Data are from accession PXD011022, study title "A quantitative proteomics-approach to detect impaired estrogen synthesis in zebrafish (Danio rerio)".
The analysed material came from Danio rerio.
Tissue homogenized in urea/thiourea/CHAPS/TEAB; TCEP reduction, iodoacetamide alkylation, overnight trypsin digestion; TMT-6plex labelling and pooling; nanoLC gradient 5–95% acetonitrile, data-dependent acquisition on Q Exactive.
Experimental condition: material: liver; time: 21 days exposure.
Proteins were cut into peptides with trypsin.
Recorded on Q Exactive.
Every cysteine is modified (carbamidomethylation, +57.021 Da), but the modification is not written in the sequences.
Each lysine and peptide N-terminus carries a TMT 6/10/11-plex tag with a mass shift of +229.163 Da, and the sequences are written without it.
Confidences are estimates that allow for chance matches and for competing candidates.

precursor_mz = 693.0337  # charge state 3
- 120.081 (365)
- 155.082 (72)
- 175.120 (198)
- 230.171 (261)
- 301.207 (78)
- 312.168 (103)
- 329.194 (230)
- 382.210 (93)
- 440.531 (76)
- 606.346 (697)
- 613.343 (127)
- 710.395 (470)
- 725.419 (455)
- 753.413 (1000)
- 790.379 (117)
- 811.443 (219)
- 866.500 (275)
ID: AFTGFIVDADTPGVQPGR
P(correct): 0.99
Error: -2.4 ppm
Matched intensity: 96%
Backbone bonds with an ion: 9 of 17
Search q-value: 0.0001
From protein: Medium-chain specific acyl-CoA dehydrogenase, mitochondrial (acadm, A2CG95)
Location: 223-240
Species: Danio rerio
Precursor neutral mass: 2076.079 Da
Residues the ladder does not order: F2-G4, V7-D10, G13-Q15, P16-G17
Matched peaks: 120.081 -> Imm-F, 155.082 -> int PG, 175.120 -> y1, 230.171 -> whole tag, 301.207 -> b1, 312.168 -> y3-NH3, 329.194 -> y3, 382.210 -> int PGVQ, 606.346 -> b4, 613.343 -> y6, 710.395 -> y7, 725.419 -> a5, 753.413 -> b5, 811.443 -> y8, 866.500 -> b6